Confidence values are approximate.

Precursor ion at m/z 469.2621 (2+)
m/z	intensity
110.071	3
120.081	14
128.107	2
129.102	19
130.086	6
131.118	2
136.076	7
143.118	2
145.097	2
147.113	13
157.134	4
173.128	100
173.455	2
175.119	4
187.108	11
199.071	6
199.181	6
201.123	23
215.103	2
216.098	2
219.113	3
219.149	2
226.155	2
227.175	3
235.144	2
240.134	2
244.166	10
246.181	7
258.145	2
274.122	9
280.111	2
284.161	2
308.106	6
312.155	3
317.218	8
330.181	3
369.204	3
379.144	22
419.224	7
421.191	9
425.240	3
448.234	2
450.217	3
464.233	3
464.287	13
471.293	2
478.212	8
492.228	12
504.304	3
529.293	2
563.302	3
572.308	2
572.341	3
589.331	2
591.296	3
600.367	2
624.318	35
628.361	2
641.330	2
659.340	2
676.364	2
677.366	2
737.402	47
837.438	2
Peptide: SLIC[+57.0215]FAVK (prob. 99%)
Elemental formula: C43H72N10O11S
Monoisotopic mass: 936.5103 Da
Explained intensity: 74%
Protein: Diaminopimelate decarboxylase (lysA, A0AA86DYE5)
Peak labels: Imm-F at 120.08, y1-18 at 129.10, y1-17 at 130.09, y1 at 147.11, a2 at 173.13, int. LI-28 at 199.18, b2 at 201.12, int. FA at 219.11, int. LI at 227.18, y2 at 246.18, int. IC[+57.0215] at 274.12, int. C[+57.0215]F-28 at 280.11, int. C[+57.0215]F at 308.11, y3 at 317.22, y6^2 at 369.20, int. C[+57.0215]FA at 379.14, int. IC[+57.0215]F at 421.19, y4 at 464.29, int. C[+57.0215]FAV at 478.21, int. IC[+57.0215]FA at 492.23, y5 at 624.32, y6 at 737.40

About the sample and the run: Species listed for the study: Sulfurospirillum multivorans and Sulfurospirillum cavolei NBRC 109482. Proteomics of Sulfurospirillum multivorans and Sulfurospirillum cavolei to study fermentative hydrogen production. Cells were grown on pyruvate alone (fermentation) or pyruvate with fumarate as electron acceptor (respiration), and their proteomes were compared to identify the hydrogenase and enzymes involved in fermentation. Experimental condition: material: cells; extract: crude extract, short SDS gel cleanup. Digested with trypsin. Acquisition: HCD on Orbitrap Fusion.